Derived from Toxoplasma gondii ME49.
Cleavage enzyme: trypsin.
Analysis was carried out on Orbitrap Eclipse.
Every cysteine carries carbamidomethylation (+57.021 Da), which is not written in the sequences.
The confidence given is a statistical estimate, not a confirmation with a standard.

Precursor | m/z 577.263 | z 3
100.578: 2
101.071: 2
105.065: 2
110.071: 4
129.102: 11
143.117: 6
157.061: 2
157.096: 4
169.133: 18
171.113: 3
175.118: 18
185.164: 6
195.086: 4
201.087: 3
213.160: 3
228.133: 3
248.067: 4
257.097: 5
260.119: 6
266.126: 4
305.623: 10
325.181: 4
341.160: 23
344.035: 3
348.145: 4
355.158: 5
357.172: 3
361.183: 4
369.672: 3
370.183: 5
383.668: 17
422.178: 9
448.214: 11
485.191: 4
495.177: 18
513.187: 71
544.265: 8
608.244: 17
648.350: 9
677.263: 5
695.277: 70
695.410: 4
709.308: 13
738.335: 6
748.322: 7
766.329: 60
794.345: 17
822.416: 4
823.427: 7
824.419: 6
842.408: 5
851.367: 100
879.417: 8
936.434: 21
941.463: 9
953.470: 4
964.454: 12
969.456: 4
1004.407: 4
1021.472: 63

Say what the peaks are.
y1 +R at 175.118, y3 +AD at 361.183, y4 +S at 448.214, y5 +C at 608.244, y6 +S at 695.277, y6++ at 348.145, y7 +V at 794.345, y8 +G at 851.367, y9 +I at 964.454, y10 +G at 1021.472, b2 +HG at 195.086, b3 +A at 266.126, b5 +SC at 513.187, b5++ at 257.097, b6++ +P at 305.623, b7 +V at 709.308, b7++ at 355.158, b8 +G at 766.329, b8++ at 383.668, b9 +I at 879.417, b10 +G at 936.434, y6-H2O at 677.263, b5-H2O at 495.177, b8-H2O at 748.322, a5 at 485.191, a8 at 738.335, internal VG-CO at 129.102, internal GI-CO at 143.117, internal VG at 157.096, internal GI at 171.113, internal GIG at 228.133, internal SC at 248.067, imm(H) at 110.071

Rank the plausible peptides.
#1 HGASCPVGIGVSCSADR 99%

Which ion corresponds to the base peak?
mz=851.367; ion=y8; description=the last 8 residues (GVSCSADR), charge 1+